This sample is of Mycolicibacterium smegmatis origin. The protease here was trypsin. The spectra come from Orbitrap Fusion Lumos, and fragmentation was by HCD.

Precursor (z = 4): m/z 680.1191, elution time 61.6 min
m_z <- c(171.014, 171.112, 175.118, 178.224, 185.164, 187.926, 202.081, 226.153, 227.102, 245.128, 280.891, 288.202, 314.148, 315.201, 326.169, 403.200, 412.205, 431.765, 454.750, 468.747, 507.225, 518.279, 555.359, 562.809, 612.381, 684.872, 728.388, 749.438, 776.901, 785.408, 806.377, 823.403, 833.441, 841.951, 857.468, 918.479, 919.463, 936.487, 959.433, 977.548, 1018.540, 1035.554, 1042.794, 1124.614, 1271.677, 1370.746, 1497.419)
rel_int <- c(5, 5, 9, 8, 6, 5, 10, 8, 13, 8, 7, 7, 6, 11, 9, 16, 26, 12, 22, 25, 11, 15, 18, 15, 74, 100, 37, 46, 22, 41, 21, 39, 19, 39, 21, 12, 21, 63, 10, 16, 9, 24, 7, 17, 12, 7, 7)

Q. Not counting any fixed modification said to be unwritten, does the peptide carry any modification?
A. No modifications to list.

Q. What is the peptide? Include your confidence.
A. QATHNITGLVLNSPFFDLHGPGILR
Chance of being right: 0.99
Not ruled out: none

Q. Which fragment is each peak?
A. int GL = 171.112, y1 = 175.118, int NS = 202.081, int PF = 245.128, y2 = 288.202, b8-H2O²⁺ = 403.200, b8²⁺ = 412.205, y8²⁺ = 431.765, b9²⁺ = 468.747, int PFFD = 507.225, b10²⁺ = 518.279, y5 = 555.359, y10²⁺ = 562.809, y6 = 612.381, y12²⁺ = 684.872, y13²⁺ = 728.388, y7 = 749.438, y14-NH3²⁺ = 776.901, y14²⁺ = 785.408, b8-NH3 = 806.377, b8 = 823.403, y15-NH3²⁺ = 833.441, y15²⁺ = 841.951, b9-H2O = 918.479, b9-NH3 = 919.463, b9 = 936.487, y9 = 977.548, b10 = 1035.554, y10 = 1124.614, y11 = 1271.677

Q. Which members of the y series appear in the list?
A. y1, y2, y5, y6, y7, y8, y9, y10, y11, y12, y13, y14 and y15.

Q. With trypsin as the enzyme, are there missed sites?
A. No missed cleavages.

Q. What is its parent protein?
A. Serine aminopeptidase S33 domain-containing protein (MSMEI_2550, I7FJU5), residues 192 to 216; the same sequence is also encoded elsewhere (other genes: 1).

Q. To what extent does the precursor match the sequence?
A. Calc. m/z 680.1185, error +0.9 ppm.